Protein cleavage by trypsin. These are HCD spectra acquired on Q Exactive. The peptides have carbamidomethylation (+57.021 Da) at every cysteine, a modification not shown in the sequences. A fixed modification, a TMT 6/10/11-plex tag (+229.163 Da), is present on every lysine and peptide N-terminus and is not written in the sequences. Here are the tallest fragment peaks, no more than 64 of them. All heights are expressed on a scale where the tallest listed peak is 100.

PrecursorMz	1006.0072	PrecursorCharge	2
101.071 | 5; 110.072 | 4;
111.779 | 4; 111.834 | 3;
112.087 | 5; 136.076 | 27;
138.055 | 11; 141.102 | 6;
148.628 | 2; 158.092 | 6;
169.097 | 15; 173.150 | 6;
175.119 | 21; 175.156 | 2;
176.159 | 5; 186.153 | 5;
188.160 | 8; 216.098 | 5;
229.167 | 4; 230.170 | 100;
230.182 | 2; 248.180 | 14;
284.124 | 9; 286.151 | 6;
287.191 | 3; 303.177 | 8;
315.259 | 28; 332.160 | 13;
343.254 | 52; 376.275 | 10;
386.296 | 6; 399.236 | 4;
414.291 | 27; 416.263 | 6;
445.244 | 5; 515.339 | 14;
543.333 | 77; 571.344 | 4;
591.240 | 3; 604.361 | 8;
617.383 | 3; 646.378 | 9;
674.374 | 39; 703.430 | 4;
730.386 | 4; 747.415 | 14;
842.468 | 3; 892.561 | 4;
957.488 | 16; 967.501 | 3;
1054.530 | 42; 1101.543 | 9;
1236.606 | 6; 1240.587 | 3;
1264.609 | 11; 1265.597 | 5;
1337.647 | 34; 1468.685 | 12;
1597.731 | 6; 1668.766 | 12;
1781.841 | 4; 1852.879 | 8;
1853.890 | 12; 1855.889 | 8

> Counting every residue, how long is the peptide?
17 amino acid residues.

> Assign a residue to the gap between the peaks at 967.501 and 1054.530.
Delta = 87.029; match: serine (S) (residue mass 87.032).

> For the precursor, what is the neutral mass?
That works out to 2010.000 Da: (m/z − 1.00728) × 2.

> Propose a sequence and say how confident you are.
LAEMPADSGYPAYLGAR - 0.99

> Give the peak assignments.
  175.119 y1+
  303.177 y3+
  416.263 y4+
  747.415 y7+
  967.501 y9+
  1054.530 y10+
  1240.587 y12+
  1337.647 y13+
  1468.685 y14+
  1597.731 y15+
  1668.766 y16+
  343.254 b1+
  414.291 b2+
  543.333 b3+
  674.374 b4+
  842.468 b6+
  957.488 b7+
  1101.543 b9+
  1264.609 b10+
  158.092 y1-NH3+
  286.151 y3-NH3+
  399.236 y4-NH3+
  730.386 y7-NH3+
  315.259 a1+
  386.296 a2+
  515.339 a3+
  646.378 a4+
  1236.606 a10+
  141.102 int(PA-CO)
  169.097 int(PA)
  284.124 int(PAD)
  332.160 int(YPA)
  445.244 int(PAYL)
  591.240 int(PADSGY)
  112.087 Imm-R-NH3
  136.076 Imm-Y
  230.170 cleaved tag

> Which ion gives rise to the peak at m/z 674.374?
The peak at m/z 674.374 is the ion b4+, which here means the first 4 residues (LAEM), charge 1+.

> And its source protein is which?
H(+)-transporting two-sector ATPase (ATP6V1A, A0A669EZR3), residues 365 to 381.